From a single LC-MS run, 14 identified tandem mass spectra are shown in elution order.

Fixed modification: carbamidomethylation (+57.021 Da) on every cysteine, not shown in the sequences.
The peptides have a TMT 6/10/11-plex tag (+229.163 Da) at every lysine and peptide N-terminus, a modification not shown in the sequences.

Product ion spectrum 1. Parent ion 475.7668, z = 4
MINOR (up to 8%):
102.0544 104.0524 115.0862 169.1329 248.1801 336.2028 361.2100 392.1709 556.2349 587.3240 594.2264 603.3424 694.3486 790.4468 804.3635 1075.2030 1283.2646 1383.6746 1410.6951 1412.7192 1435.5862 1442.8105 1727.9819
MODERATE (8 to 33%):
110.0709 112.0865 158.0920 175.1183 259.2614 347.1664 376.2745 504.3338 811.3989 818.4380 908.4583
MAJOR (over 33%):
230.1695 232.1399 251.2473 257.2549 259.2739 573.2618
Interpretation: MKQEPVRPEDGR [very likely]
Taxon: Mytilus galloprovincialis
Measured neutral mass: 1899.038 Da
Assignments:
102.05 → Imm-E
104.05 → Imm-M
112.09 → Imm-R-NH3
158.09 → y1-NH3
175.12 → y1
230.17 → intact tag
232.14 → y2
347.17 → y3
361.21 → b1
556.23 → y5-NH3
573.26 → y5
694.35 → internal PVRPED
811.40 → y7-NH3
908.46 → y8-NH3

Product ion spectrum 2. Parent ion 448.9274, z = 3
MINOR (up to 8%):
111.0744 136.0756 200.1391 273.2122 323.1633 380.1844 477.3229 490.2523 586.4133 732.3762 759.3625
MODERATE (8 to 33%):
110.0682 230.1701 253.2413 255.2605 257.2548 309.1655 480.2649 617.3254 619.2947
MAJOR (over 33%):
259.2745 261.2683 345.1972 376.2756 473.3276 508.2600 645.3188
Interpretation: DYHNLPK [near certain]
Measured neutral mass: 1343.760 Da
Assignments:
136.08 → Imm-Y
230.17 → intact tag
323.16 → b3^2+
345.20 → b1
376.28 → y1
380.18 → b4^2+
473.33 → y2
480.26 → a2
490.25 → b2-H2O
508.26 → b2
586.41 → y3
617.33 → a3
645.32 → b3
759.36 → b4

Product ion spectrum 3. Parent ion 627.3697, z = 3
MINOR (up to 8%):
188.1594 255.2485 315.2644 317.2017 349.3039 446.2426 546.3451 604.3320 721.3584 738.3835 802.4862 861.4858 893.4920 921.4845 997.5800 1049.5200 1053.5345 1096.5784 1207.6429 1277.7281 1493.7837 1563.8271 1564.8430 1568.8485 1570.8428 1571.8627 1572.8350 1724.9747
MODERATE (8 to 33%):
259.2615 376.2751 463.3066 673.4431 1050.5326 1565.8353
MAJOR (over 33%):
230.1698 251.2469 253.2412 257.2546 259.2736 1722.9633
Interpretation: SETSSKEPLSK [very likely]
Measured neutral mass: 1879.087 Da
Assignments:
230.17 → intact tag
317.20 → b1
376.28 → y1
446.24 → b2
463.31 → y2
604.33 → b7^2+
673.44 → y4
721.36 → b5
802.49 → y5

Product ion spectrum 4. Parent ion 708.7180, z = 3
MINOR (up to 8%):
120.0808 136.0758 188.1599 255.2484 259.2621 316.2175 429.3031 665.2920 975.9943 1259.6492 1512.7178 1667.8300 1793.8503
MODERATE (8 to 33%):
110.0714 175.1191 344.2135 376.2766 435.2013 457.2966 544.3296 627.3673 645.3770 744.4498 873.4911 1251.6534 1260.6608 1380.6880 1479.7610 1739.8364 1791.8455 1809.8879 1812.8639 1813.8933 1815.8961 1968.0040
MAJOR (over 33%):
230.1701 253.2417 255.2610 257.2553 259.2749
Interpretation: NLSTVETQKTEMER [near certain]
Taxon: Mytilus galloprovincialis
Measured neutral mass: 2123.132 Da
Assignments:
175.12 → y1
230.17 → intact tag
316.22 → a1
344.21 → b1
429.30 → a2
435.20 → y3
457.30 → b2
544.33 → b3
627.37 → b4-H2O
645.38 → b4
665.29 → y5
744.45 → b5
873.49 → b6
1251.65 → y8
1380.69 → y9
1479.76 → y10
1667.83 → y12

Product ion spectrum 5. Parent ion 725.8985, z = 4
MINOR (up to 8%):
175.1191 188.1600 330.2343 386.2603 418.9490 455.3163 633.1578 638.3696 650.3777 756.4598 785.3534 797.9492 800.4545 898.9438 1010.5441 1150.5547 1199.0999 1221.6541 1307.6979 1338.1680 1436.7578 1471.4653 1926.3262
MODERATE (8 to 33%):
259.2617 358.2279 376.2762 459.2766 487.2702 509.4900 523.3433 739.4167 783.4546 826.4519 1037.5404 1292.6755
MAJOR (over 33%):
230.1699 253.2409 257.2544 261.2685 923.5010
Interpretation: QEPKPETPLDNRNPSTDFK [near certain]
Taxon: Mytilus galloprovincialis
Measured neutral mass: 2899.565 Da
Assignments:
230.17 → intact tag
330.23 → a1
358.23 → b1
376.28 → y1
459.28 → a2
487.27 → b2
523.34 → y2
638.37 → y3
739.42 → y4
826.45 → y5
923.50 → y6
1037.54 → y7
1307.70 → y9

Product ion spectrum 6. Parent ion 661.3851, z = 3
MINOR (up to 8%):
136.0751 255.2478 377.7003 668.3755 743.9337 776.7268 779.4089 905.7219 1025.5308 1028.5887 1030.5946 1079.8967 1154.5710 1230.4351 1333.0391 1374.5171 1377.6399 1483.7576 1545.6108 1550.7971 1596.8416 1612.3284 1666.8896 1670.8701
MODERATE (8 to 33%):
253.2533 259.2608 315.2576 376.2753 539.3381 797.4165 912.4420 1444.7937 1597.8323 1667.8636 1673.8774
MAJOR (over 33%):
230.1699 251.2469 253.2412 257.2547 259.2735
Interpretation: IKQELDEEYK [very likely]
Taxon: Mytilus galloprovincialis
Measured neutral mass: 1981.133 Da
Assignments:
136.08 → Imm-Y
230.17 → intact tag
315.26 → a1
376.28 → y1
539.34 → y2
668.38 → y3
779.41 → y4-H2O
797.42 → y4
912.44 → y5
1025.53 → y6
1154.57 → y7

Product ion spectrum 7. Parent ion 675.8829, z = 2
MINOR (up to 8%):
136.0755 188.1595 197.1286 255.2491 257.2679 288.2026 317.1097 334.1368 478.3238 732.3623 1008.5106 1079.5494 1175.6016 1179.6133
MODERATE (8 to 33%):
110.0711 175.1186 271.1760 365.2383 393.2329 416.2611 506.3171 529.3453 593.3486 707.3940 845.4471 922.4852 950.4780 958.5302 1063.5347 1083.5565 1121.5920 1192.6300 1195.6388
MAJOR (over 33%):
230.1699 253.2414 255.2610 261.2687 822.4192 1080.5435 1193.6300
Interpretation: YISNDQIRL [near certain]
Taxon: Mytilus galloprovincialis
Measured neutral mass: 1349.751 Da
Assignments:
136.08 → Imm-Y
230.17 → intact tag
271.18 → y2-NH3
288.20 → y2
317.11 → internal SND
365.24 → a1
393.23 → b1
478.32 → a2
506.32 → b2
529.35 → y4
593.35 → b3
707.39 → b4
822.42 → b5
845.45 → y7
922.49 → a6
950.48 → b6
958.53 → y8

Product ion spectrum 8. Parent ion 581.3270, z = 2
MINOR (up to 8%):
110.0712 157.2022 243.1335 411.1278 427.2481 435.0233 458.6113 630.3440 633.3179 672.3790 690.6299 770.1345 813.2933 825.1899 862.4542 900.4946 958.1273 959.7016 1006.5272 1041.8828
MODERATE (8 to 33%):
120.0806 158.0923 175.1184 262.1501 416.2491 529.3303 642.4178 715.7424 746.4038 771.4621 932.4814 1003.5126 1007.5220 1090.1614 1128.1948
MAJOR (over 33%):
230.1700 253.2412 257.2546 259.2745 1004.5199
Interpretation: WILEESR [near certain]
Measured neutral mass: 1160.639 Da
Assignments:
158.09 → y1-NH3
175.12 → y1
230.17 → intact tag
262.15 → y2
416.25 → b1
529.33 → b2
633.32 → y5
642.42 → b3
746.40 → y6
771.46 → b4
900.49 → b5

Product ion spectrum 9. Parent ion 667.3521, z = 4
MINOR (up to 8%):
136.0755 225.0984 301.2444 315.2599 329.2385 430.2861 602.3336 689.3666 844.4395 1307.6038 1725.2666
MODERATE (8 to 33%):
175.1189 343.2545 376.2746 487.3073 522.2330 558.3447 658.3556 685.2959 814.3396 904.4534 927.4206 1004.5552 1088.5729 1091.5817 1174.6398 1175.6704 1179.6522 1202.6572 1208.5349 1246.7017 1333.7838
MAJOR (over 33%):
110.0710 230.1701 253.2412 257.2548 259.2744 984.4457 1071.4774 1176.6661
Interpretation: ISGASEKDIVHSGLEYSMER [near certain]
Taxon: Mytilus galloprovincialis
Measured neutral mass: 2665.379 Da
Assignments:
110.07 → Imm-H
136.08 → Imm-Y
175.12 → y1
225.10 → internal HS
230.17 → intact tag
315.26 → a1
343.25 → b1
430.29 → b2
487.31 → b3
522.23 → y4
558.34 → b4
602.33 → internal EKD
685.30 → y5
689.37 → internal SEKD
814.34 → y6
927.42 → y7
984.45 → y8
1071.48 → y9
1208.53 → y10
1246.70 → b8
1307.60 → y11

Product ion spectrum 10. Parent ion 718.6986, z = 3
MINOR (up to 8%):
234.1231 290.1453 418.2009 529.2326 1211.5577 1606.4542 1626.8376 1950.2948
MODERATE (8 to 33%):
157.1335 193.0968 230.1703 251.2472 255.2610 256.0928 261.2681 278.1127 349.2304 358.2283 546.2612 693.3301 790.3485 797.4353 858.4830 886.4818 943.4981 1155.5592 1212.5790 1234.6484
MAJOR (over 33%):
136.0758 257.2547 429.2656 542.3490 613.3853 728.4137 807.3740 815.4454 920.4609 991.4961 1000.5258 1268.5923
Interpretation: QALADSAGGYAINFQQDR [near certain]
Taxon: Mytilus galloprovincialis
Measured neutral mass: 2153.074 Da
Assignments:
136.08 → Imm-Y
230.17 → intact tag
278.11 → internal GGY
290.15 → y2
358.23 → b1
418.20 → y3
429.27 → b2
529.23 → y4-NH3
542.35 → b3
546.26 → y4
613.39 → b4
693.33 → y5
728.41 → b5
790.35 → y6-NH3
797.44 → b6-H2O
807.37 → y6
815.45 → b6
858.48 → a7
886.48 → b7
920.46 → y7
943.50 → b8
991.50 → y8
1000.53 → b9
1268.59 → y11

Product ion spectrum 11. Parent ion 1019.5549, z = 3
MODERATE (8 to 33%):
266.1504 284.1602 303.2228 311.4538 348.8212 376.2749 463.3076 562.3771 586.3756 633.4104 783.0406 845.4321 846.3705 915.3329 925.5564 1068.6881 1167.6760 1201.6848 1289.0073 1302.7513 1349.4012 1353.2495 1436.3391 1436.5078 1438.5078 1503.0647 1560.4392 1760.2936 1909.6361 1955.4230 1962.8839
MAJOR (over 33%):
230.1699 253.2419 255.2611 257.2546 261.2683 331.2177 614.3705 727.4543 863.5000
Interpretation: TPSVIPTLEGDSGRDTPAAVTEAVSK [very likely]
Measured neutral mass: 3055.643 Da
Assignments:
230.17 → intact tag
266.15 → internal PSV-H2O
284.16 → internal PSV
303.22 → a1
331.22 → b1
376.27 → y1
463.31 → y2
562.38 → y3
586.38 → a4
614.37 → b4
633.41 → y4
727.45 → b5
863.50 → y6
925.56 → b7
1167.68 → b9
1201.68 → y10
1302.75 → y11

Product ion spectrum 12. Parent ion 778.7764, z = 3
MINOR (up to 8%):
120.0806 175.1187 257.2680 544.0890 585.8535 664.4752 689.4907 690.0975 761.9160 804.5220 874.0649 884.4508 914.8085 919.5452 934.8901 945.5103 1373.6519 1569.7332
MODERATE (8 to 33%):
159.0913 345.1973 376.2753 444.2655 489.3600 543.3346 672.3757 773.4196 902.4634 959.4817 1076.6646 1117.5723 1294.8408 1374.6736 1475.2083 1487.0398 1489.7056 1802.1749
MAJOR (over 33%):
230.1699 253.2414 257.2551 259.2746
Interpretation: DVVETEGWIDDKLK [near certain]
Measured neutral mass: 2333.307 Da
Assignments:
159.09 → Imm-W
230.17 → intact tag
345.20 → b1
376.28 → y1
444.27 → b2
489.36 → y2
543.33 → b3
672.38 → b4
773.42 → b5
884.45 → b6-H2O
902.46 → b6
959.48 → b7
1076.66 → y5

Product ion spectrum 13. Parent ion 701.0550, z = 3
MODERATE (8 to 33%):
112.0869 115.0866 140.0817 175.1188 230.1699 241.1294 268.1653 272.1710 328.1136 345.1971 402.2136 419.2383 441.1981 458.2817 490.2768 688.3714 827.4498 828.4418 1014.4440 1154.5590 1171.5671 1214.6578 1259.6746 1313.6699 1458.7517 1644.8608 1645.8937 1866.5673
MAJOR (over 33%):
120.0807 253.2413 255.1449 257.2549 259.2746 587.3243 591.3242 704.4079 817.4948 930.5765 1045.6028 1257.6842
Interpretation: DLETRPDDIILTAFPR [near certain]
Taxon: Mytilus galloprovincialis
Measured neutral mass: 2100.143 Da
Assignments:
112.09 → Imm-R-NH3
120.08 → Imm-F
175.12 → y1
230.17 → intact tag
255.14 → y2-NH3
272.17 → y2
328.11 → internal PDD
345.20 → b1
402.21 → y3-NH3
419.24 → y3
441.20 → internal PDDI
458.28 → b2
490.28 → y4
587.32 → b3
591.32 → y5
688.37 → b4
704.41 → y6
817.49 → y7
827.45 → b5-NH3
930.58 → y8
1045.60 → y9
1154.56 → b8-NH3
1257.68 → y11

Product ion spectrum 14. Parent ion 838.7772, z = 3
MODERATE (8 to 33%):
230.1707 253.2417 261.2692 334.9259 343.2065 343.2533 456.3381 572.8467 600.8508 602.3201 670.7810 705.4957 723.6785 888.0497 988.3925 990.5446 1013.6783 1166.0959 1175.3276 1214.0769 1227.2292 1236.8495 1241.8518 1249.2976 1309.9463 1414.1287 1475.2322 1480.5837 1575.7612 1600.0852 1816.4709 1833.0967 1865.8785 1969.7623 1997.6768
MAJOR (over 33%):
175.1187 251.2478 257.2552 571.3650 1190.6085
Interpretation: LIDPDRAQADAEVLFNAGVDR [very likely]
Taxon: Mytilus galloprovincialis
Measured neutral mass: 2513.310 Da
Assignments:
175.12 → y1
230.17 → intact tag
343.25 → b1
456.34 → b2
571.37 → b3
990.54 → y9
1190.61 → y11
1575.76 → y15

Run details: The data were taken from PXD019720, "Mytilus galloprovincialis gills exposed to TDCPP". The sample analysed here came from Mytilus galloprovincialis. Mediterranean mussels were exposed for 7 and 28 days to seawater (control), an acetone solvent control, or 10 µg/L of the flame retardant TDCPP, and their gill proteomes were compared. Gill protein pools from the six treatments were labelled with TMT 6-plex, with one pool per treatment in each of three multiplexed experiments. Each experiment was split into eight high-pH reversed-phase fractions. Experimental condition: run type: fraction series; material: gills; mixed conditions: control, solvent control (acetone) and TDCPP 10 µg/L at 7 and 28 days; extract: high pH reversed-phase peptide fraction; fraction: fraction 4. The protease here was trypsin. The experiment used LTQ Orbitrap Elite as its mass spectrometer.